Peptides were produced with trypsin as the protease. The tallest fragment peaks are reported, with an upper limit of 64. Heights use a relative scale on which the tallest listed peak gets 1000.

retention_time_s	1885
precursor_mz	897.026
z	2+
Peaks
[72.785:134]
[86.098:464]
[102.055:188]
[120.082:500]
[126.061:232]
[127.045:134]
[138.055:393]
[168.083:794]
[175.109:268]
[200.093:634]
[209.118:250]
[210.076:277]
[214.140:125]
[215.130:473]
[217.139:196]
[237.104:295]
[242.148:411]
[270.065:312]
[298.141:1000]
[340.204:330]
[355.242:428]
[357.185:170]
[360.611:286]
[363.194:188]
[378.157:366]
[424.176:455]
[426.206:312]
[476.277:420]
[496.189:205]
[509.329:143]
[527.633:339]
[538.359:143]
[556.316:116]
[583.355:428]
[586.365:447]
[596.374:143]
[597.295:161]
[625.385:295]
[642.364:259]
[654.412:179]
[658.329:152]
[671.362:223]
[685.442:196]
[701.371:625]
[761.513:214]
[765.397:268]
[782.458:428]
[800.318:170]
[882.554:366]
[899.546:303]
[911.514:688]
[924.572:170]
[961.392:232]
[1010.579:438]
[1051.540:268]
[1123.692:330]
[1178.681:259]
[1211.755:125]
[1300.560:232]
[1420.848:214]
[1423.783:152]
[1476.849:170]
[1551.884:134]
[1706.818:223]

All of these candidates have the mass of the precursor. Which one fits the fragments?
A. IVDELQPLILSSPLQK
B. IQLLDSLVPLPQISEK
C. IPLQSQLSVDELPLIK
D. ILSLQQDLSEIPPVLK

Selected: B, IQLLDSLVPLPQISEK. Matched b and y fragment ions: 0 for A, 11 for B, 1 for C and 2 for D.

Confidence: almost certain
Matched peaks: 86.098 -> imm. L/I, 102.055 -> imm. E, 242.148 -> b2, 355.242 -> b3, 363.194 -> y3, 476.277 -> y4, 583.355 -> b5, 701.371 -> y6, 882.554 -> b8, 911.514 -> y8, 1010.579 -> y9, 1123.692 -> y10, 1420.848 -> y13-18, 1551.884 -> y14